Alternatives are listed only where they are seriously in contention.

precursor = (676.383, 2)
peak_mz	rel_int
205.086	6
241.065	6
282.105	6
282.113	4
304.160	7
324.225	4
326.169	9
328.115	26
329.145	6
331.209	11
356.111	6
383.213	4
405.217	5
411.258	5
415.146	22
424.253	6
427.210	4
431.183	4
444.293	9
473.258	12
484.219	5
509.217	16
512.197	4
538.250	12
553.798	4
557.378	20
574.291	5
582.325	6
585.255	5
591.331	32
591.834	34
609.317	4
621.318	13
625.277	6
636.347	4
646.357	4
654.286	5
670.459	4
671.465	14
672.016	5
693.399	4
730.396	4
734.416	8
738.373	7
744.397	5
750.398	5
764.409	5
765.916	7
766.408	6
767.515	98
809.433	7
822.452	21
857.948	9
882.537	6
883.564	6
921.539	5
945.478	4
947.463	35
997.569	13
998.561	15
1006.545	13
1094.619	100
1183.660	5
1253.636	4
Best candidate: AVSPDDPLILVGR (confidence 99%)
Molecular formula: C60H102N16O19
Calculated mass: 1350.7507 Da
Bonds covered: 9 of 12
Protein: Ribosome maturation factor RimM (rimM, Q9A2B4)
Location: 2-14
Observed mass: 1350.751 Da
Fragment annotation: 331.209 (y3), 444.293 (y4), 557.378 (y5), 670.459 (y6), 767.515 (y7), 882.537 (y8), 997.569 (y9), 1094.619 (y10), 591.331 (y11^2), 585.255 (b6), 582.325 (y11-H2O^2), 326.169 (internal-DPL), 328.115 (internal-PDD), 415.146 (internal-SPDD), 538.250 (internal-PDDPL), 591.834 (y11^2 M+1)

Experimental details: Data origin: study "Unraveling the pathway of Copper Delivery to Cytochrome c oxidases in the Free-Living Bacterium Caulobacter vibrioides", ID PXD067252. The material is from Caulobacter vibrioides NA1000. Sample conditions: strain: NA1000; material: whole cells. Peptides were produced with trypsin as the protease. The experiment used timsTOF Pro as its mass spectrometer.